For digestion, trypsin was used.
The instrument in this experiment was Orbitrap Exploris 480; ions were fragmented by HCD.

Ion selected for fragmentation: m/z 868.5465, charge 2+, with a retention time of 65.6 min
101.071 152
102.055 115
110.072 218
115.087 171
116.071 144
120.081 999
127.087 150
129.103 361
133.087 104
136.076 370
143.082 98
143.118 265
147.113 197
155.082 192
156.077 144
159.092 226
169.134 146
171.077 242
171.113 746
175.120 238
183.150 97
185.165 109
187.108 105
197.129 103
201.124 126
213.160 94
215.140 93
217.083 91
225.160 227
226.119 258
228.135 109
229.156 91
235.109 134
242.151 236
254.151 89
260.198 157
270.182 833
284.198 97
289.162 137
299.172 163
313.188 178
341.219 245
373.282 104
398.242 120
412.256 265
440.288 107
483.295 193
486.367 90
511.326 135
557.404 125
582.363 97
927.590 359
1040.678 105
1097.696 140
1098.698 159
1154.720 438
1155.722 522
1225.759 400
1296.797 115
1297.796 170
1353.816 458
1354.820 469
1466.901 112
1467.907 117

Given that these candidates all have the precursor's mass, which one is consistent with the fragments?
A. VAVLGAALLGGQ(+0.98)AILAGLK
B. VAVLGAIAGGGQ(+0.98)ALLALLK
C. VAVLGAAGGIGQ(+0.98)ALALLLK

C fits best. Matches (b and y ions) = 12 for A, 13 for B and 18 for C.

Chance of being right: 0.95
Ion assignments:
129.103,y_1-H2O
143.118,a_2
147.113,y_1
171.113,b_2
228.135,int. GGI
242.151,int. LGA
260.198,y_2
270.182,b_3
284.198,int. AVL
299.172,int. AGGI
313.188,int. LGAA
341.219,int. AVLG
373.282,y_3
440.288,b_5
486.367,y_4
511.326,b_6
557.404,y_5
582.363,b_7
927.590,y_9
1040.678,y_10
1097.696,y_11
1098.698,y_11 13C
1154.720,y_12
1155.722,y_12 13C
1225.759,y_13
1296.797,y_14
1297.796,y_14 13C
1353.816,y_15
1354.820,y_15 13C
1466.901,y_16
1467.907,y_16 13C